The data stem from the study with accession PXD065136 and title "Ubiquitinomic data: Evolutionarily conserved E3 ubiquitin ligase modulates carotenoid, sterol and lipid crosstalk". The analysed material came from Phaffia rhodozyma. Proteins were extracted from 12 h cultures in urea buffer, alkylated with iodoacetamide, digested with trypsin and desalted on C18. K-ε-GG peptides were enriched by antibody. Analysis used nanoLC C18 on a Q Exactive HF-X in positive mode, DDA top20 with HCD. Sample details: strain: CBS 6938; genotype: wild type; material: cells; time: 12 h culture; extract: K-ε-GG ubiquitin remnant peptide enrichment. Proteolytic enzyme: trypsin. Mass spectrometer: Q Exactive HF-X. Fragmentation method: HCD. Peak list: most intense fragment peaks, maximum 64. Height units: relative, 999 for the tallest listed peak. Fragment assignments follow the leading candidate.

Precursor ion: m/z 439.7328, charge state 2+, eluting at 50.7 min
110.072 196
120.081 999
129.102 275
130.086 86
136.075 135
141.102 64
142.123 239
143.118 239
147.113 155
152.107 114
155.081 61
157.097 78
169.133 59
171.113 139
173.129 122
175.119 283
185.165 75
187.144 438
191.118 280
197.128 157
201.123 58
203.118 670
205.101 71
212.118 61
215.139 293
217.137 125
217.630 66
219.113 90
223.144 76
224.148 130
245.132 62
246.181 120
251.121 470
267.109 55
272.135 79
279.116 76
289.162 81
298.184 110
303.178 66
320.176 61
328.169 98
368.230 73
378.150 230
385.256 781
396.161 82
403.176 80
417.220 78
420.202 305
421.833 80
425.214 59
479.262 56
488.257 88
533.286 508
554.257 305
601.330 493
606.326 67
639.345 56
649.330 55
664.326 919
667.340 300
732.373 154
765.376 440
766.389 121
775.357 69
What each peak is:
- 175.119: y1
- 289.162: y2
- 420.202: y3
- 533.286: y4
- 664.326: y5
- 765.376: y6
- 215.139: b2
- 272.135: y2-NH3
- 403.176: y3-NH3
- 197.128: b2-H2O
- 328.169: b3-H2O
- 187.144: a2
Best candidate: LTMLMNR
Confidence: very high
Modifications: none | Chemical formula: C36H67N11O10S2 | Monoisotopic mass: 877.4514 Da | Error: -0.4 ppm | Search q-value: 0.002 | Protein: Glutaredoxin-related protein (A0A0F7SM71) | Precursor neutral mass: 877.451 Da | Order not fixed by the main ion series: none